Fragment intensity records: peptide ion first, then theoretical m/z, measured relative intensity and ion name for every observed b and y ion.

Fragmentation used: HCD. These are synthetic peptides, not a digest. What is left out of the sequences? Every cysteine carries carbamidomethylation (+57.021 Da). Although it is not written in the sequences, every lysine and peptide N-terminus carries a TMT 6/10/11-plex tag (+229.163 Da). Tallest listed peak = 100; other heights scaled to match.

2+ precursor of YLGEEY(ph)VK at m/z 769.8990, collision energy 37
[376.276,74] y1; [393.234,100] b1; [475.344,23] y2; [506.318,42] b2; [563.339,20] b3; [692.382,26] b4;
[718.374,13] y3; [821.424,26] b5; [847.416,6] y4; [976.459,2] y5; [1033.480,21] y6; [1064.454,14] b6;
[1146.565,14] y7; [1163.522,7] b7

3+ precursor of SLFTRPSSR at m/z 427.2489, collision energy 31
[175.119,23] y1; [223.622,20] y4^2+; [262.151,3] y2; [301.672,3] y5^2+; [317.202,12] b1; [349.183,8] y3;
[352.196,4] y6^2+; [417.755,37] b5^2+; [425.730,4] y7^2+; [430.286,50] b2; [446.236,100] y4; [466.282,2] b6^2+;
[482.272,7] y8^2+; [509.798,9] b7^2+; [553.314,20] b8^2+; [577.355,39] b3; [678.402,12] b4

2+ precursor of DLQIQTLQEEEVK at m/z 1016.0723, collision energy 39
[345.197,57] b1; [376.276,58] y1; [458.281,39] b2; [475.344,25] y2; [586.340,100] b3; [604.387,19] y3;
[699.424,39] b4; [733.429,18] y4; [827.482,34] b5; [862.472,16] y5; [928.530,22] b6; [990.531,15] y6;
[1041.614,7] b7; [1103.615,13] y7; [1169.673,10] b8; [1204.662,16] y8; [1298.715,7] b9; [1332.721,14] y9;
[1427.758,4] b10; [1445.805,9] y10; [1556.801,6] b11

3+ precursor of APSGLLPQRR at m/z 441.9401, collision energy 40
[175.119,60] y1; [278.669,20] y4^2+; [301.207,51] b1; [331.220,2] y2; [335.211,5] y5^2+; [398.260,2] b2;
[420.264,2] y7^2+; [459.279,3] y3; [463.780,3] y8^2+; [485.292,12] b3; [512.307,28] y9^2+; [542.314,100] b4;
[556.331,25] y4; [655.398,38] b5; [669.415,3] y5; [768.482,4] b6; [839.521,1] y7; [926.553,3] y8;
[1023.606,1] y9

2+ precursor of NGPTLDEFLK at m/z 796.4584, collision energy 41
[344.213,91] b1; [376.276,100] y1; [401.235,50] b2; [489.360,49] y2; [498.287,6] b3; [599.335,32] b4;
[636.428,43] y3; [712.419,19] b5; [765.471,58] y4; [827.446,79] b6; [880.498,30] y5; [956.489,43] b7;
[993.582,15] y6; [1094.630,6] y7; [1103.557,23] b8; [1191.682,14] y8; [1216.641,10] b9; [1248.704,16] y9

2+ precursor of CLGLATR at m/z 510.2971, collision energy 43
[175.119,99] y1; [276.167,10] y2; [347.204,6] y3; [390.201,56] b1; [460.288,5] y4; [503.285,25] b2;
[517.309,17] y5; [560.306,100] b3; [630.393,17] y6; [673.390,44] b4; [744.428,16] b5

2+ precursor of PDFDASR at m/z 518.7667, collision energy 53
[175.119,100] y1; [262.151,12] y2; [327.223,1] b1; [333.188,92] y3; [442.250,66] b2; [448.215,5] y4;
[589.318,9] b3; [595.283,17] y5; [704.345,27] b4; [710.310,3] y6

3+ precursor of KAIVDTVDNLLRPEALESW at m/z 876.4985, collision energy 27
[205.097,52] y1; [292.129,100] y2; [294.218,2] b1^2+; [329.736,4] b2^2+; [386.278,23] b3^2+; [421.172,12] y3;
[435.812,20] b4^2+; [493.326,85] b5^2+; [534.256,5] y4; [543.850,27] b6^2+; [587.428,2] b1; [593.384,32] b7^2+;
[605.293,2] y5; [650.897,55] b8^2+; [707.919,31] b9^2+; [764.461,38] b10^2+; [771.549,1] b3; [821.003,25] b11^2+;
[831.388,33] y7; [899.054,74] b12^2+; [985.645,4] b5; [987.489,14] y8; [1012.101,10] b14^2+; [1047.620,16] b15^2+;
[1100.573,13] y9; [1104.162,36] b16^2+; [1168.683,76] b17^2+; [1212.199,30] b18^2+; [1213.658,3] y10; [1300.788,2] b8;
[1327.700,9] y11; [1442.727,7] y12; [1541.796,2] y13

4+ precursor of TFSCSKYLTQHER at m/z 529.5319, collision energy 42
[175.119,50] y1; [304.162,14] y2; [331.218,27] b1; [335.667,3] y5^2+; [441.220,28] y3; [478.286,44] b2;
[565.318,34] b3; [569.279,23] y4; [585.323,100] b6^2+; [666.855,28] b7^2+; [670.327,55] y5; [695.886,5] y9^2+;
[723.397,7] b8^2+; [725.349,6] b4; [773.921,5] b9^2+; [775.901,3] y10^2+; [783.411,15] y6; [819.417,4] y11^2+;
[946.474,10] y7

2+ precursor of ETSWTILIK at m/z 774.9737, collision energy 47
[359.213,100] b1; [376.276,86] y1; [460.260,56] b2; [489.360,35] y2; [547.292,83] b3; [602.444,32] y3;
[715.528,8] y4; [733.372,45] b4; [816.576,6] y5; [834.419,61] b5; [947.504,16] b6; [1060.588,5] b7

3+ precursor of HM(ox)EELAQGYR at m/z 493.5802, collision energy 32
[175.119,10] y1; [184.118,5] b1^2+; [257.636,25] b2^2+; [262.135,2] y4^2+; [297.653,2] y5^2+; [322.157,52] b3^2+;
[338.182,3] y2; [367.229,43] b1; [386.678,100] b4^2+; [395.204,35] y3; [443.221,22] b5^2+; [478.739,4] b6^2+;
[514.265,7] b2; [523.262,51] y4; [594.299,91] y5; [643.307,8] b3; [707.383,46] y6; [772.350,27] b4;
[836.426,15] y7; [885.434,5] b5; [956.471,5] b6; [965.469,7] y8